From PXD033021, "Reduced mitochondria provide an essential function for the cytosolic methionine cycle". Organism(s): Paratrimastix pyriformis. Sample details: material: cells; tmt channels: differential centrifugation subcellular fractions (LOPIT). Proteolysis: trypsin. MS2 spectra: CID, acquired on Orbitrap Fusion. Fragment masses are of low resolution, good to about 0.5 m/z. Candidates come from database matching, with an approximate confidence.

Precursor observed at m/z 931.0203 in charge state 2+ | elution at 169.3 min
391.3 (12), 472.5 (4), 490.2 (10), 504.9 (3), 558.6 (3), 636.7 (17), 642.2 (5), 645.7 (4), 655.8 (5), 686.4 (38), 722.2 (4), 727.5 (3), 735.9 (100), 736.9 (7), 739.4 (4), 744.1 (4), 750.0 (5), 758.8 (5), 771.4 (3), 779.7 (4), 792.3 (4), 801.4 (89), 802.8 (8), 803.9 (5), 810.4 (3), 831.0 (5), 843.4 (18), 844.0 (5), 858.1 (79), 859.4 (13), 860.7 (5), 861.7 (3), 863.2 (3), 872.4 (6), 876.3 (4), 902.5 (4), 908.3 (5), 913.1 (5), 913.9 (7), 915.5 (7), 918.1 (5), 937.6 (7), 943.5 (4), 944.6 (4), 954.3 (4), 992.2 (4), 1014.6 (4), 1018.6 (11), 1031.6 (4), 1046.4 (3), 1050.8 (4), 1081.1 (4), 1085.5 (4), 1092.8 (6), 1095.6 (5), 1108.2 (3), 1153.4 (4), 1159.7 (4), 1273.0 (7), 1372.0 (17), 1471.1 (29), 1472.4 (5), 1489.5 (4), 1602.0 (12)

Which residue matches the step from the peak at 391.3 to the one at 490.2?
Peak-to-peak difference 98.9; matches valine (V), residue mass 99.1.

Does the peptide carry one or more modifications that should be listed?
Yes, it has a TMT 6/10/11-plex tag on the N-terminus.

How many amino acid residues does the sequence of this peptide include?
15 residues long.

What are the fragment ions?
{"b12": 1471.1, "b6": 843.4, "b11": 1372.0, "y3": 391.3, "b13": 1602.0, "y9": 1018.6, "y4": 490.2, "b10": 1273.0, "b8": 1031.6, "b7": 944.6, "b8-NH3": 1014.6, "a4": 645.7, "b9": 1159.7, "y4-H2O": 472.5, "b5-NH3": 727.5}

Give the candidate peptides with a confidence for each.
[TMT6plex]-QSVEAVTSQLVVMLQ
Conf.: 99%

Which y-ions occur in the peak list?
y3, y4 and y9.

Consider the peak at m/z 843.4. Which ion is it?
The peak at m/z 843.4 belongs to b6, i.e. the first 6 residues (QSVEAV), charge 1+.